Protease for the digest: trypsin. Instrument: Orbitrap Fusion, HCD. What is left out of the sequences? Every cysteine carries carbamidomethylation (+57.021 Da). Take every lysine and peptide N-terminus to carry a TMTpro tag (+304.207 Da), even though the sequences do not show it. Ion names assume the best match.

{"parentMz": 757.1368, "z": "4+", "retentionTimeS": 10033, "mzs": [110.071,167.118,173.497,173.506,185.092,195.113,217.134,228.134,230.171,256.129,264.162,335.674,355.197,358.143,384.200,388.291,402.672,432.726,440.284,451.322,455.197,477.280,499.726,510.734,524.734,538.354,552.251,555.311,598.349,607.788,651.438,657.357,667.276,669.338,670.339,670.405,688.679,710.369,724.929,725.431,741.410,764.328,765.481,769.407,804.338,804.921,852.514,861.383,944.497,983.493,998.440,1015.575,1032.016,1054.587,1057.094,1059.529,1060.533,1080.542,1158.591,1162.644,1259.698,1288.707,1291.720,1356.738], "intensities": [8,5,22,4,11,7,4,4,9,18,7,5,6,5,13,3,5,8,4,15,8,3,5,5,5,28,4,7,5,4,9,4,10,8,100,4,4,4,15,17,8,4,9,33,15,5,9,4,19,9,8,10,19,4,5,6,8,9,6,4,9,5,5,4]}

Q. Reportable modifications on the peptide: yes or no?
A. Modifications to report: none.

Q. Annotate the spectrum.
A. [(451.32, "y1 +K"), (538.35, "y2 +S"), (651.44, "y3 +I"), (765.48, "y4 +N"), (852.51, "y5 +S"), (1015.58, "y6 +Y"), (1162.64, "y7 +F"), (1259.70, "y8 +P"), (804.92, "y11 2+ +PDH"), (983.49, "y14 2+ +PME"), (1032.02, "y15 2+ +P"), (1080.54, "y16 2+ +P"), (555.31, "b2 +SY"), (670.34, "b3 +D"), (769.41, "b4 +V"), (741.41, "a4"), (167.12, "internal PP-CO"), (195.11, "internal PP"), (228.13, "internal NI"), (358.14, "internal PME"), (455.20, "internal PPME"), (552.25, "internal PPPME"), (667.28, "internal PPMEPD"), (110.07, "imm H")]

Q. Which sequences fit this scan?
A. SYDVPPPPMEPDHPFYSNISK
Probability correct: 99%

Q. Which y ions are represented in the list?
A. y1, y2, y3, y4, y5, y6, y7, y8, y11, y14, y15 and y16.

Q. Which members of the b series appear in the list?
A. b2, b3 and b4.

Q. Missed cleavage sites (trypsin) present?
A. No missed sites.

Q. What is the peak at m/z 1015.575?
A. The peak at m/z 1015.575 is assigned to y6, which represents the last 6 residues (YSNISK), charge 1+.